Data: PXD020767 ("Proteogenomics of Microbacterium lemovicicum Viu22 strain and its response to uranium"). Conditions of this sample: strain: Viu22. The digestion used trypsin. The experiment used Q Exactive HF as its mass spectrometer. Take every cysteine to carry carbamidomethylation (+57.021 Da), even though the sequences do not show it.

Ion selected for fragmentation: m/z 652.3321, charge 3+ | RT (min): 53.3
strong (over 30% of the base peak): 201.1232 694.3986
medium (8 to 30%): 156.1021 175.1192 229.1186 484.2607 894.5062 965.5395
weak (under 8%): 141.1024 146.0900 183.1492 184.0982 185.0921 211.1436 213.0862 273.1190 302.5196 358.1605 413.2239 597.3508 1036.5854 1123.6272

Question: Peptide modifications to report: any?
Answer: The answer is no.

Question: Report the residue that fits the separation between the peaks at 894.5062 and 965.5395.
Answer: It works out to 71.0333, which fits alanine (A) (residue mass 71.0371).

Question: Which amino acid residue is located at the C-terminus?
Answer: Arginine, symbol R.

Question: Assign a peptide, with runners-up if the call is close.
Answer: DIETTGNTSAASIPLATHR
Reliability: near certain

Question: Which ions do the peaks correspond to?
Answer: [(175.1192, "y1 +R"), (413.2239, "y3 +TH"), (484.2607, "y4 +A"), (597.3508, "y5 +L"), (694.3986, "y6 +P"), (894.5062, "y8 +SI"), (965.5395, "y9 +A"), (1036.5854, "y10 +A"), (1123.6272, "y11 +S"), (229.1186, "b2 +DI"), (358.1605, "b3 +E"), (201.1232, "a2"), (183.1492, "internal IP-CO"), (211.1436, "internal IP"), (273.1190, "internal TGN")]

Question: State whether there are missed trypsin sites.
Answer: None.

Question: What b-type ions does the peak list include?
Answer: b2 and b3.

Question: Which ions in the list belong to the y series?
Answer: y1, y3, y4, y5, y6, y8, y9, y10 and y11.

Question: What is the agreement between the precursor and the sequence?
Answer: Calculated m/z: 652.3325; error: -0.6 ppm.